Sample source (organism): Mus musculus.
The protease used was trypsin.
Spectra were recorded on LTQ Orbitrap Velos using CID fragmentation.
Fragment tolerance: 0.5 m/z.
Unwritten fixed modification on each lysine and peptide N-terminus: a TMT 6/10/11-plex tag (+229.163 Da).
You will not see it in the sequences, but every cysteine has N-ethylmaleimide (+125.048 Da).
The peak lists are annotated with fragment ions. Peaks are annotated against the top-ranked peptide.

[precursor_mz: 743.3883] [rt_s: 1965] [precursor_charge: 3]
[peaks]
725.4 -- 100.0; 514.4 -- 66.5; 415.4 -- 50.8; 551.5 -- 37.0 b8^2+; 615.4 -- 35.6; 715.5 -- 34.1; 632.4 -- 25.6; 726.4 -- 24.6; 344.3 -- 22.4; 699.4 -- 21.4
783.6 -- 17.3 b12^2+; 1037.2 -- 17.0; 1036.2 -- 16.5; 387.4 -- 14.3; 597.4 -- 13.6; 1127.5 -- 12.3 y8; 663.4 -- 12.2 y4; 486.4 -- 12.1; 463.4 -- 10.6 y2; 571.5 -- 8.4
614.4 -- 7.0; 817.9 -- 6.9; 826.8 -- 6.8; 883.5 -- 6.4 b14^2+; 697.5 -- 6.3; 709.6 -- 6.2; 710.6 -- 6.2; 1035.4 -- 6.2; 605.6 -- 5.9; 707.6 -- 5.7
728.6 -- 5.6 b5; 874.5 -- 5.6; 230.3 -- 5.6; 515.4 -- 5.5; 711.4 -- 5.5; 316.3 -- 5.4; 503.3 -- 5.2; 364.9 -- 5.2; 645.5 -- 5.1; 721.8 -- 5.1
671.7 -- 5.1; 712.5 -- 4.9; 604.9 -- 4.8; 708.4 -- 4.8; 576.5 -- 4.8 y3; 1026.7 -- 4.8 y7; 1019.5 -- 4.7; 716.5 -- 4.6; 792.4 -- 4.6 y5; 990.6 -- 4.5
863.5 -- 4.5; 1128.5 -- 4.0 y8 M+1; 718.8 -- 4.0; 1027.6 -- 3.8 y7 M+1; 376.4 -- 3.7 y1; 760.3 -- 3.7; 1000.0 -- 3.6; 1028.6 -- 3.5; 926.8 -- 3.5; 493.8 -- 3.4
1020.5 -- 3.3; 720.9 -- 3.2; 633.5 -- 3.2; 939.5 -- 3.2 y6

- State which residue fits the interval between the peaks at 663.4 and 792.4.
  The gap comes to 129.0. The residue that fits is glutamate (E), residue mass 129.0.

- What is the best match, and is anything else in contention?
  1. GLGRDEEDTSFESLSK (confidence 0.99)